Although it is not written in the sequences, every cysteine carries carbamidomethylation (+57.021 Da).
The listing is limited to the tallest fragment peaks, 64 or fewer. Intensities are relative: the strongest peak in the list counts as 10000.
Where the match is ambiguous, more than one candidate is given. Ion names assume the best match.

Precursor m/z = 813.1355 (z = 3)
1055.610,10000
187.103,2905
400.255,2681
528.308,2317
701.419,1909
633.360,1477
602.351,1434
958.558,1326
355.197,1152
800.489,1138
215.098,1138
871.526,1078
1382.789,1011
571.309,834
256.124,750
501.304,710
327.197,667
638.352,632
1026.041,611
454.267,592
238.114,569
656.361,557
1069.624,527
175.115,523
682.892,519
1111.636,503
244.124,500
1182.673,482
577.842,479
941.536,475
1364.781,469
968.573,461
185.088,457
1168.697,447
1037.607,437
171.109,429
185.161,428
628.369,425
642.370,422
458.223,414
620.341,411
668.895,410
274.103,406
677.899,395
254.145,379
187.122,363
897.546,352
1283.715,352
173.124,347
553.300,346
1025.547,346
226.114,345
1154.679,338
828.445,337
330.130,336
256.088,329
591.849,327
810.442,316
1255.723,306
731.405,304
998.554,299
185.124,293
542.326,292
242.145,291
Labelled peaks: b3 = 330.130 | int. VPSA = 355.197 | y4 = 400.255 | int. PSAVV = 454.267 | b4 = 458.223 | y5 = 501.304 | y11^2 = 528.308 | b5-18 = 553.300 | b5 = 571.309 | y12^2 = 577.842 | y6 = 602.351 | y13^2 = 628.369 | b12-18^2 = 633.360 | b12^2 = 642.370 | b13-18^2 = 682.892 | y7 = 701.419 | y8 = 800.489 | b7-18 = 810.442 | b7 = 828.445 | y9 = 871.526 | b8 = 941.536 | y10 = 958.558 | b9 = 998.554 | y11-18 = 1037.607 | y11 = 1055.610 | b10 = 1111.636 | y12 = 1154.679 | b11 = 1182.673 | y13 = 1255.723 | b12 = 1283.715 | b13-18 = 1364.781 | b13 = 1382.789
Plausible peptides:
#1 DVDKIKELGLATVPSAVVTTPGVK - 0.99
PTMs: none
Molecular formula: C109H189N27O35
Theoretical neutral mass: 2436.3839 Da
Precursor mass error: +0.3 ppm
Share of listed intensity explained: 67%

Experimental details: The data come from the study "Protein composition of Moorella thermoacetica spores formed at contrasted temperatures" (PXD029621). The origin of the sample is Moorella thermoacetica ATCC 39073. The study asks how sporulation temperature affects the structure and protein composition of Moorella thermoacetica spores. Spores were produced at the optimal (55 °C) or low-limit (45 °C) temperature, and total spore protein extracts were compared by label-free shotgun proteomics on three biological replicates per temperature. The sample: strain: ATCC 39073; material: spores; treatment: sporulation at 55 °C; medium: meat liver agar; extract: total spore protein extract. The peptides come from proteins digested with trypsin. The mass spectrometer used was Exactive Plus, with HCD as the fragmentation method.